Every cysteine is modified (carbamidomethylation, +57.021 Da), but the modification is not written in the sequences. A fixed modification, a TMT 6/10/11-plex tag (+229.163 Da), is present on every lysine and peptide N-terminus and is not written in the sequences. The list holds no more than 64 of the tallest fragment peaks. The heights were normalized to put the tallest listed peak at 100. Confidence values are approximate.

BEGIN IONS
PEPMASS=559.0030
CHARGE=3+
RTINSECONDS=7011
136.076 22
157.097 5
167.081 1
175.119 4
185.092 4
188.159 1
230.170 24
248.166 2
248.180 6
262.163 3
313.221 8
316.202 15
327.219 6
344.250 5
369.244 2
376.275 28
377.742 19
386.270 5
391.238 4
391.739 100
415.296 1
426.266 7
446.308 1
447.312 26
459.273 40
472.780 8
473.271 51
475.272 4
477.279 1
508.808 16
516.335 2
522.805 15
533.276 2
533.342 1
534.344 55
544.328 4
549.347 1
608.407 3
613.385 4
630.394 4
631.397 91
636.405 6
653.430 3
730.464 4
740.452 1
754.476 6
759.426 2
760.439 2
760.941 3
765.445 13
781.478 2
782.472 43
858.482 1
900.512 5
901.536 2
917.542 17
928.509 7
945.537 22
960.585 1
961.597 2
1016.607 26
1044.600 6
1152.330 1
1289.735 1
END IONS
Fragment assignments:
y1	376.275
y2	447.312
y3	534.344
y4	631.397
y4 2+	316.202
y5	730.464
y10	1289.735
b1	386.270
b4	653.430
b4 2+	327.219
b5	782.472
b5 2+	391.739
b6	945.537
b6 2+	473.271
b7	1044.600
b7 2+	522.805
y3-H2O	516.335
y4-H2O	613.385
b2-NH3	426.266
b3-NH3 2+	262.163
b4-NH3	636.405
b5-NH3	765.445
b6-NH3	928.509
a2	415.296
a5	754.476
a6	917.542
a7	1016.607
PS-CO internal	157.097
PS-H2O internal	167.081
PS internal	185.092
imm(Y)	136.076
cleaved tag	230.170
Possible identities:
1) RGPLEYVPSAK - confident
Formula: C71[13C]8H129N17[15N]2O20
Mass error: +0.1 ppm
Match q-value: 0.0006
Taxon: Homo sapiens
Precursor neutral mass: 1673.987 Da

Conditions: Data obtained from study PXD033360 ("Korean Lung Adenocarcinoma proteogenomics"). The sample comes from Homo sapiens. Conditions of this sample: material: lung tissue; clinical group: never-smoker lung adenocarcinoma without EGFR or ALK alteration; extract: tryptic peptides, high-pH reversed-phase fraction, global proteome; fraction: 10. The protease used was trypsin. The mass spectrometer used was Q Exactive, with HCD as the fragmentation method.